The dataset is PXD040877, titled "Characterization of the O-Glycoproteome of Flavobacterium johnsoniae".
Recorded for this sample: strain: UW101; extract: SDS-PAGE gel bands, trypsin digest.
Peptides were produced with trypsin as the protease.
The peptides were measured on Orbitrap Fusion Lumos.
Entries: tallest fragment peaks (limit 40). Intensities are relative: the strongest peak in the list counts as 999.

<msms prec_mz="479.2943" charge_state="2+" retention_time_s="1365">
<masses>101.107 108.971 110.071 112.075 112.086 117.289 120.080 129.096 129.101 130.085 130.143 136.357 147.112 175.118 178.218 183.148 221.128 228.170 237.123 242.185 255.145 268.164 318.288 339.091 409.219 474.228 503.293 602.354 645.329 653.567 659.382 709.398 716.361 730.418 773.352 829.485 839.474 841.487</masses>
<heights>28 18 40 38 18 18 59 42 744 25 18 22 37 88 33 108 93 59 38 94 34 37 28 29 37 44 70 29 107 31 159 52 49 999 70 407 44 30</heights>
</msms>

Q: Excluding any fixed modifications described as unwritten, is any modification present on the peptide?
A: Negative.

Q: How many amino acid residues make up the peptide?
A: Residues: 8.

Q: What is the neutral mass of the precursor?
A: With 1.00728 as the proton mass, (m/z − 1.00728) × 2 = 956.574 Da.

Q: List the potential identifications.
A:
1. KVANKELR (prob. 98%)

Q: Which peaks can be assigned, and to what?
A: 101.107 a1, 112.086 immonium R-NH3, 175.118 y1, 228.170 b2, 659.382 y5, 730.418 y6, 829.485 y7